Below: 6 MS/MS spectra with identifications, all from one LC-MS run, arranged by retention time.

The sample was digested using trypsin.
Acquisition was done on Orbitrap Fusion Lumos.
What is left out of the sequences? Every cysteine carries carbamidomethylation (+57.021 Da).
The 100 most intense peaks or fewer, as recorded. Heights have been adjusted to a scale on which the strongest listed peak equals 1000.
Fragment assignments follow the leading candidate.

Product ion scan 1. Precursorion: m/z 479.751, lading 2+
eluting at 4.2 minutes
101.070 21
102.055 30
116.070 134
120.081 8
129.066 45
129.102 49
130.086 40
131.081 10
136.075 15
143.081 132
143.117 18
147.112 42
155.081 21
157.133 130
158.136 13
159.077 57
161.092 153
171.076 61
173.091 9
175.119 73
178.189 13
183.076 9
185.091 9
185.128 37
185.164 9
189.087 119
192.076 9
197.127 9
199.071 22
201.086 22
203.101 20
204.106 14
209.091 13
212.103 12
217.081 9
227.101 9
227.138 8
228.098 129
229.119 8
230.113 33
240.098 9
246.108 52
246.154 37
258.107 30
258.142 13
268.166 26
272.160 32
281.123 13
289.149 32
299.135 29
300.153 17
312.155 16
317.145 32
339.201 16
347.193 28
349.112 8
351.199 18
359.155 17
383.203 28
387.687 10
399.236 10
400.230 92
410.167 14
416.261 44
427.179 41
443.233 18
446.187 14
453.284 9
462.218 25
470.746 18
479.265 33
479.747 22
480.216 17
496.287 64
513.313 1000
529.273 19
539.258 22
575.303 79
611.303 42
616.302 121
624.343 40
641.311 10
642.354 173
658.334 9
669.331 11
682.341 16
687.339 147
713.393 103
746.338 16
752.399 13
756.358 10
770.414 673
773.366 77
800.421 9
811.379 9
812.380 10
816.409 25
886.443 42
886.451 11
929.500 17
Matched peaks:
y1 +R 175.119
y2 +A 246.154
y4 +GL 416.261
y5 +P 513.313
y6 +E 642.354
y7 +A 713.393
y8 +G 770.414
b2 +ST 189.087
b3 +G 246.108
b4 +A 317.145
b5 +E 446.187
y4-NH3 399.236
y5-NH3 496.287
y6-H2O 624.343
y8-H2O 752.399
b2-H2O 171.076
b3-H2O 228.098
b4-H2O 299.135
a2 161.092
a4 289.149
precursor-H2O^2+ 470.746
precursor^2+ 479.747
internal GA-CO 101.070
internal GA 129.066
internal TG-CO 131.081
internal PG 155.081
internal LA-CO 157.133
internal TG 159.077
internal AE-CO 173.091
internal AE-H2O 183.076
internal LA 185.128
internal AE 201.086
internal EP-H2O 209.091
internal TGA-H2O 212.103
internal EP 227.101
internal TGA 230.113
internal GAE-H2O 240.098
internal GAE 258.107
internal PGL 268.166
internal PGLA 339.201
internal TGAE 359.155
imm. E 102.055
internal LA-CO isotope 158.136
First choice: STGAEPGLAR, 99%
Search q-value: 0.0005
Neutral mass: 957.487 Da

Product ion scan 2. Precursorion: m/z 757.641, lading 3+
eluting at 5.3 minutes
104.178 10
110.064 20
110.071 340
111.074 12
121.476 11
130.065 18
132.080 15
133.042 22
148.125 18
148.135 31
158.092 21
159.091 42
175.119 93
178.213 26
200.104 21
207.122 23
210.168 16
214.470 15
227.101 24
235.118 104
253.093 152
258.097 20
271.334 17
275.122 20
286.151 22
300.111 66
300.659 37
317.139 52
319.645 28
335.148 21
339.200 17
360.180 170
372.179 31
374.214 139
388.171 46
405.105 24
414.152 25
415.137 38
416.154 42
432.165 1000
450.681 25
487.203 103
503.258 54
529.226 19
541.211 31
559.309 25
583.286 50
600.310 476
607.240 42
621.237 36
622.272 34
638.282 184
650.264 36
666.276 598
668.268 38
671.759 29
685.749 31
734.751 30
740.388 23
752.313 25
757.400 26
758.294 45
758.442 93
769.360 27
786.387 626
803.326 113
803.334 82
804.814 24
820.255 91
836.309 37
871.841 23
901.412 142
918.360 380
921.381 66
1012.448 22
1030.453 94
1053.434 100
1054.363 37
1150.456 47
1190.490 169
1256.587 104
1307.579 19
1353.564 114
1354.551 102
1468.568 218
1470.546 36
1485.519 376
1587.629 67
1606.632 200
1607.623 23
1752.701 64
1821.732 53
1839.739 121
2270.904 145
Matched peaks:
y1 +R 175.119
y3 +AQ 374.214
y4 +E 503.258
y5 +P 600.310
y5^2+ 300.659
y6 +W 786.387
y7 +D 901.412
y8 +E 1030.453
y9 +C 1190.490
y10 +Y 1353.564
y11 +D 1468.568
y12^2+ +H 803.326
y13^2+ +H 871.841
y14 +P 1839.739
b2 +CR 317.139
b3 +D 432.165
b4 +P 529.226
b5 +H 666.276
b6 +H 803.334
b7 +D 918.360
b8^2+ +Y 541.211
b9^2+ +C 621.237
b10^2+ +E 685.749
b11 +D 1485.519
b12^2+ +W 836.309
y1-NH3 158.092
y2-NH3 286.151
y5-NH3 583.286
y6-NH3 769.360
y8-H2O 1012.448
y10-H2O^2+ 668.268
y12-H2O 1587.629
y14-H2O 1821.732
b2-NH3 300.111
b3-H2O 414.152
b3-NH3 415.137
b7-H2O^2+ 450.681
b11-NH3^2+ 734.751
a1 133.042
a5 638.282
precursor 2270.904
internal AQ 200.104
internal PH-CO 207.122
internal PE 227.101
internal PH 235.118
internal HD 253.093
internal HH 275.122
internal PHH 372.179
internal CED 405.105
internal HDY 416.154
internal DPHH 487.203
internal PHHDY 650.264
imm. H 110.071
imm. W 159.091
imm. H isotope 111.074
First choice: CRDPHHDYCEDWPEAQR, 99%
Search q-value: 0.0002
Neutral mass: 2269.901 Da

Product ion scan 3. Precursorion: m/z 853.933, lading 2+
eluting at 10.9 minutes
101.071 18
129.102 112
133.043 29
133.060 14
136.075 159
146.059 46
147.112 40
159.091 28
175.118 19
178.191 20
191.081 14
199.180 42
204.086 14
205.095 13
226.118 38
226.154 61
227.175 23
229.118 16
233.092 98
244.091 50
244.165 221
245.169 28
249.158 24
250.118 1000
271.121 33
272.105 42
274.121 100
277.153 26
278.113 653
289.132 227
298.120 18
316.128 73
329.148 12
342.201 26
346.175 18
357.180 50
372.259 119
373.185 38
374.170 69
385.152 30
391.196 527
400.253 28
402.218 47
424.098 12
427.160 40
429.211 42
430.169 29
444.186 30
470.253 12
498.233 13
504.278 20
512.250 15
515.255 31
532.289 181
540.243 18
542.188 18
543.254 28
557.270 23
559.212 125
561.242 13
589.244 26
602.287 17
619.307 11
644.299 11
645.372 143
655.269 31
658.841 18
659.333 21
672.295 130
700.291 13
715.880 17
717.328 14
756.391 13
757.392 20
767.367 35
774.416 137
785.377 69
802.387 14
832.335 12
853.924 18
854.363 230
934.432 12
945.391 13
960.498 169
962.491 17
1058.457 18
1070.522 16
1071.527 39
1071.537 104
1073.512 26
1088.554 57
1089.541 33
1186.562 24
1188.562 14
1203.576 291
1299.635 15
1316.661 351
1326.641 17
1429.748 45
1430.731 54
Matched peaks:
y1 +K 147.112
y2 +P 244.165
y3 +K 372.259
y4 +C 532.289
y5 +I 645.372
y6 +E 774.416
y7 +W 960.498
y8 +Q 1088.554
y9 +D 1203.576
y9^2+ 602.287
y10 +L 1316.661
y10^2+ 658.841
y11 +I 1429.748
b2 +NY 278.113
b3 +I 391.196
b4 +L 504.278
b5 +D 619.307
y1-H2O 129.102
y2-H2O 226.154
y6-NH3 757.392
y8-NH3 1071.527
y9-NH3 1186.562
y10-NH3 1299.635
b3-H2O 373.185
b3-NH3 374.170
a2 250.118
precursor^2+ 853.924
internal IL-CO 199.180
internal IL 227.175
internal LD 229.118
internal DQ 244.091
internal YI-CO 249.158
internal IC 274.121
internal YI 277.153
internal CK 289.132
internal WE-H2O 298.120
internal WE 316.128
internal ILD 342.201
internal ICK 402.218
internal WEI 429.211
internal DQW 430.169
internal QWE 444.186
internal LDQW 543.254
internal QWEI 557.270
internal DQWE 559.212
internal WEIC 589.244
imm. Q 101.071
imm. C(cam) 133.043
imm. Y 136.075
imm. W 159.091
y2 isotope 245.169
First choice: NYILDQWEICKPK, 99%
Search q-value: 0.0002
Neutral mass: 1705.851 Da

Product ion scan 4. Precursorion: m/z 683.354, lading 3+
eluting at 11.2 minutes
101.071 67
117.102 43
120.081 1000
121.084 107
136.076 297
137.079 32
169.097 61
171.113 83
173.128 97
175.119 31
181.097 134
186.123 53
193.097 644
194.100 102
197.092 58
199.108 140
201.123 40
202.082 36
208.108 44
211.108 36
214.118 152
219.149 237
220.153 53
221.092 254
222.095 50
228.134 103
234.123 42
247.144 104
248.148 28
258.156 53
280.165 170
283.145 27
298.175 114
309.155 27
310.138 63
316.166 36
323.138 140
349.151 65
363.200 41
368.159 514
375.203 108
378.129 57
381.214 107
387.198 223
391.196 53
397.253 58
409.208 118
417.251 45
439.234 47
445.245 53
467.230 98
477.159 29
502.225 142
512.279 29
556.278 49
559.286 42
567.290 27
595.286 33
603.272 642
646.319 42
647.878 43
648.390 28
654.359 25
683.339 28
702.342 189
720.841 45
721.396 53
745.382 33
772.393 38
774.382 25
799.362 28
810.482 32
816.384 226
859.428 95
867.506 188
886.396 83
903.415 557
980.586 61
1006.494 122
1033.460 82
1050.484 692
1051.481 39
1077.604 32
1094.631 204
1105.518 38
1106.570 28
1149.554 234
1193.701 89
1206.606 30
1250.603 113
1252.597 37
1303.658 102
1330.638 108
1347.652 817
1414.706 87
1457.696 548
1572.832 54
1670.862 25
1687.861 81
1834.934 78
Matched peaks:
y3 +HIK 397.253
y4 +D 512.279
y7 +GLK 810.482
y8 +G 867.506
y9 +L 980.586
y10 +N 1094.631
y11 +V 1193.701
y12^2+ +T 647.878
y14 +DY 1572.832
y15 +D 1687.861
y16 +F 1834.934
b2 +VN 214.118
y10-NH3 1077.604
b2-NH3 197.092
a2 186.123
internal LGG 228.134
internal FDD 378.129
imm. F 120.081
imm. Y 136.076
imm. F isotope 121.084
imm. Y isotope 137.079
First choice: VNFDDYTVNLGGLKDHIK, 99%
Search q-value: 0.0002
Neutral mass: 2047.040 Da

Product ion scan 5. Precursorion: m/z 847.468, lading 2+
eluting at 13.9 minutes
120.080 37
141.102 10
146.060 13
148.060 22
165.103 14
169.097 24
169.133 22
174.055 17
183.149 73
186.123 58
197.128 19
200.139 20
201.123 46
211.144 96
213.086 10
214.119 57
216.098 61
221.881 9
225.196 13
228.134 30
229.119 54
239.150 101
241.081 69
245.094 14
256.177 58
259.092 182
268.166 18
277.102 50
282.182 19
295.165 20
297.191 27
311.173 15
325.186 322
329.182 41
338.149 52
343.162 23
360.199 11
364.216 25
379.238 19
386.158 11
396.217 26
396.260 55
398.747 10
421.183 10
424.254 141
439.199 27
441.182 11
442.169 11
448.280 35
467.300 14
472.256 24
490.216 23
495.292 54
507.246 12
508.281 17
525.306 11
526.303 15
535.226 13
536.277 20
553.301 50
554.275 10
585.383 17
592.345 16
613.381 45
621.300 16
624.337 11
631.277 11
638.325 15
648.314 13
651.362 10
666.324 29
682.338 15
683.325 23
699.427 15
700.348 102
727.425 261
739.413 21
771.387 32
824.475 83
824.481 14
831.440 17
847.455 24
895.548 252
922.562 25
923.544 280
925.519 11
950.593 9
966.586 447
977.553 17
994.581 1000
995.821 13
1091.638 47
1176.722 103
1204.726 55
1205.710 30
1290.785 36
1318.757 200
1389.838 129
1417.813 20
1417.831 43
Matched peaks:
y1 +E 148.060
y2 +E 277.102
y4 +NV 490.216
y6 +PL 700.348
y7 +A 771.387
b2 +VR 256.177
b5 +PLF 613.381
b6 +N 727.425
b7 +P 824.475
b8 +V 923.544
b9 +A 994.581
b10 +P 1091.638
b11 +L 1204.726
b12 +N 1318.757
b13 +V 1417.831
y2-H2O 259.092
y6-H2O 682.338
y6-NH3 683.325
b2-NH3 239.150
b9-NH3 977.553
a5 585.383
a6 699.427
a8 895.548
a9 966.586
a11 1176.722
a13 1389.838
internal AP-CO 141.102
internal AP 169.097
internal PV-CO 169.133
internal PL-CO 183.149
internal NV-CO 186.123
internal PV 197.128
internal LN-CO 200.139
internal VE-CO 201.123
internal PL 211.144
internal NV 214.119
internal LN 228.134
internal VE 229.119
internal PVA 268.166
internal APL 282.182
internal NPV 311.173
internal PLN 325.186
internal NVE 343.162
internal PLNV 424.254
internal PLFN 472.256
internal PVAPLN 592.345
imm. F 120.080
First choice: VRPLFNPVAPLNVEE, 99%
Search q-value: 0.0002
Neutral mass: 1692.921 Da

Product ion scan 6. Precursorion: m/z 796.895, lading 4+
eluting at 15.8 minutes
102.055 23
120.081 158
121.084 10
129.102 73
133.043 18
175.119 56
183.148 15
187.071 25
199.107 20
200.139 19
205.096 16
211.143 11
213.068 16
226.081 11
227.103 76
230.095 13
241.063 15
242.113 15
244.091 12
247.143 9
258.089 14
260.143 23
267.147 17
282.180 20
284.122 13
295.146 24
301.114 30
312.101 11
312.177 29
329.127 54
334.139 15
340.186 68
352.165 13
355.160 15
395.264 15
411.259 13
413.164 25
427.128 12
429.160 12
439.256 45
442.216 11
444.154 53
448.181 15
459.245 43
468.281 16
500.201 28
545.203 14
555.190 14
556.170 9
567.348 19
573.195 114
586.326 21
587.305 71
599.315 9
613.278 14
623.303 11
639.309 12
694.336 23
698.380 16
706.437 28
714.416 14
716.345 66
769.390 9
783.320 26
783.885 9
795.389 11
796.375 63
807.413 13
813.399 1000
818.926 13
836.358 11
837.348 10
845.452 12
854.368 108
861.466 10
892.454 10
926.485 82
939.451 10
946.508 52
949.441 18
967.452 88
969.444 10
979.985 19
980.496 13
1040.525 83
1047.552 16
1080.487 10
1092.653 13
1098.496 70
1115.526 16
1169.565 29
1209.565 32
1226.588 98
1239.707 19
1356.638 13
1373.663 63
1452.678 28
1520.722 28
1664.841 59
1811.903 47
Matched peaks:
y1 +R 175.119
y2 +H 312.177
y3 +F 459.245
y4 +Q 587.305
y5 +E 716.345
y6 +P 813.399
y7 +L 926.485
y8 +N 1040.525
y9 +E 1169.565
y11 +FG 1373.663
y12 +F 1520.722
b2 +CP 258.089
b3 +A 329.127
b4 +D 444.154
b5 +E 573.195
b8 +PLA 854.368
b9 +I 967.452
b10 +M 1098.496
b11 +K 1226.588
b13 +PE 1452.678
b15 +IV 1664.841
b16 +F 1811.903
b17^2+ +F 979.985
y3-NH3 442.216
y11-NH3 1356.638
b5-H2O 555.190
b8-H2O 836.358
b9-H2O 949.441
b10-H2O 1080.487
b11-NH3 1209.565
a1 133.043
a2 230.095
a5 545.203
internal PL-CO 183.148
internal AD 187.071
internal EP-CO 199.107
internal FG 205.096
internal PL 211.143
internal EN-H2O 226.081
internal EP 227.103
internal EN 244.091
internal VF 247.143
internal MK 260.143
internal PLA 282.180
internal PAD 284.122
internal GEN 301.114
internal FGE 334.139
internal EPL 340.186
internal FFG 352.165
internal PEQ 355.160
internal PLAI 395.264
internal PADE 413.164
internal PEIV 439.256
internal FGEN 448.181
internal KPEI 468.281
internal PEIVF 586.326
internal PADEPL 623.303
imm. E 102.055
imm. F 120.081
imm. F isotope 121.084
First choice: CPADEPLAIMKPEIVFFGENLPEQFHR, 99%
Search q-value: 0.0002
Neutral mass: 3183.551 Da